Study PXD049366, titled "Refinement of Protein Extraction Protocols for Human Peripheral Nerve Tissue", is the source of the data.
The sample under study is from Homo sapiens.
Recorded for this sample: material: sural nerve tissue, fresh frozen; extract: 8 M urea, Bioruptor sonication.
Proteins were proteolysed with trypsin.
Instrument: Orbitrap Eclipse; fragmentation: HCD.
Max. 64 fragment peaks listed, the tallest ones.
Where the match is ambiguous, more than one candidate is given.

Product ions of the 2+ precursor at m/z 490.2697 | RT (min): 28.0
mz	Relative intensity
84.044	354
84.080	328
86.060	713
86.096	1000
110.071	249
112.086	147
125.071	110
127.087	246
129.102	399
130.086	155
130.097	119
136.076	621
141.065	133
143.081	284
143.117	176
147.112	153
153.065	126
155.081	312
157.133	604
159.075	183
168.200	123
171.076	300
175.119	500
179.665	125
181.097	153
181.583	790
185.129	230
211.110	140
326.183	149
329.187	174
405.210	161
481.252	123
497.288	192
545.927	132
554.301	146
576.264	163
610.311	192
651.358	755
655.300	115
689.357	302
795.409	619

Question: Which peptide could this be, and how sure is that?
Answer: AIGSPGPAGPR
Assignment confidence: very strong

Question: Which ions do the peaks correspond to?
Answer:
* 86.096 = imm L/I
* 112.086 = imm R-NH3
* 157.133 = a2
* 175.119 = y1
* 185.129 = b2
* 326.183 = y7(2+)
* 329.187 = b4
* 497.288 = y5
* 554.301 = y6
* 651.358 = b8
* 795.409 = y9

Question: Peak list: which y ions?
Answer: y1, y5, y6, y7 and y9.

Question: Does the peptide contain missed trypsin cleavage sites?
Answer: None present.